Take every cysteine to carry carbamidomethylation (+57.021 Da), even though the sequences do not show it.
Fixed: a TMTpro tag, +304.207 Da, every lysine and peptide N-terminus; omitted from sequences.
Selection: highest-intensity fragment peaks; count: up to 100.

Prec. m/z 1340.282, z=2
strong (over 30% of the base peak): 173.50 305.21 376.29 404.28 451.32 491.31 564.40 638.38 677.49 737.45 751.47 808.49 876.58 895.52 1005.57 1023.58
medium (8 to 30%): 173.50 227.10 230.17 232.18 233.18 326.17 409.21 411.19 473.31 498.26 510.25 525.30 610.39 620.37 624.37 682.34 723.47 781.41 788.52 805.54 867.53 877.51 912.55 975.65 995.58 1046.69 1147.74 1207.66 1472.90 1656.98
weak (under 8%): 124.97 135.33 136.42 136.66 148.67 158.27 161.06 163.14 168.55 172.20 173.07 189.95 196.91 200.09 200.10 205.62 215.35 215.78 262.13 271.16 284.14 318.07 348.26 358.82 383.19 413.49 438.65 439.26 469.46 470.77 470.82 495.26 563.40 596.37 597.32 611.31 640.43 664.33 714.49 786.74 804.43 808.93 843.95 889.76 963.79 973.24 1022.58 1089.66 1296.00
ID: VSFLGSQPSPEVTAVAQLLK
Confidence: 99%
Calculated mass: 2678.5504 Da
Matched intensity: 69%
Backbone bonds with an ion: 16 of 19
Protein match: COMM domain-containing protein 5 (Commd5, Q9ERR2)
Location: 22-41
Residues the ladder does not order: P8-S9, P10-V12
Peak labels: 200.10 [internal AQ] | 227.10 [internal PE] | 305.21 [whole tag] | 326.17 [internal PEV] | 376.29 [a1] | 404.28 [b1] | 411.19 [internal PSPE] | 451.32 [y1] | 473.31 [b2-H2O] | 491.31 [b2] | 498.26 [internal PEVTA] | 510.25 [internal PSPEV] | 564.40 [y2] | 597.32 [internal PEVTAV] | 610.39 [a3] | 611.31 [internal PSPEVT] | 620.37 [b3-H2O] | 638.38 [b3] | 677.49 [y3] | 723.47 [a4] | 751.47 [b4] | 788.52 [y4-NH3] | 805.54 [y4] | 808.49 [b5] | 867.53 [a6] | 876.58 [y5] | 877.51 [b6-H2O] | 895.52 [b6] | 975.65 [y6] | 995.58 [a7] | 1005.57 [b7-H2O] | 1023.58 [b7] | 1046.69 [y7] | 1147.74 [y8] | 1207.66 [b9] | 1472.90 [y11] | 1656.98 [y13]

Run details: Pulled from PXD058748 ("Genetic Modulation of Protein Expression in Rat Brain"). The sample comes from Rattus norvegicus. Sample conditions: material: whole brain. Digested with trypsin. Spectra were acquired by HCD fragmentation; the instrument was Orbitrap Fusion.